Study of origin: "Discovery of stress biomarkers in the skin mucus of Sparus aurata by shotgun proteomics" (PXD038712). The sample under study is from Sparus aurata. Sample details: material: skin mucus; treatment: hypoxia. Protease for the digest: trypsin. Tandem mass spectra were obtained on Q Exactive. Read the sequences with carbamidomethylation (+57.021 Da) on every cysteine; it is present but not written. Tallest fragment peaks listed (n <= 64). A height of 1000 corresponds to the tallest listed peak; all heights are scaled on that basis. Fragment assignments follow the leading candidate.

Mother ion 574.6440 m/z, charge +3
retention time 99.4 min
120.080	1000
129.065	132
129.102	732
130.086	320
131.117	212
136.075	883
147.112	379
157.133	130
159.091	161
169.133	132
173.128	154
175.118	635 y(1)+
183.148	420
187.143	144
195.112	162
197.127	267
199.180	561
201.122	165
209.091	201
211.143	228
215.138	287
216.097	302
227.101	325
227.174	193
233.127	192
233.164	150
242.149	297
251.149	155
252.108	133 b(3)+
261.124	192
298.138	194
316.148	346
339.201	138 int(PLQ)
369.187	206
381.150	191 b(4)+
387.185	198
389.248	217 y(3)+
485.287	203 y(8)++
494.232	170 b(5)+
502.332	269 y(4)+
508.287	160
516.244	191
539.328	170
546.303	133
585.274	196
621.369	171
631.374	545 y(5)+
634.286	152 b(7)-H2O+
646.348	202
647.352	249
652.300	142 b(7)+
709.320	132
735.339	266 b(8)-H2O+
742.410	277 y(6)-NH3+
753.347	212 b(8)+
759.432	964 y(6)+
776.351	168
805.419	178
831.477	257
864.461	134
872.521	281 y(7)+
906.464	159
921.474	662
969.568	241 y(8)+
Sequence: GGHELGTTPLQELTLR (confidence 99%)
Mods: none; Bond coverage: 11 of 15; Species: Sparus aurata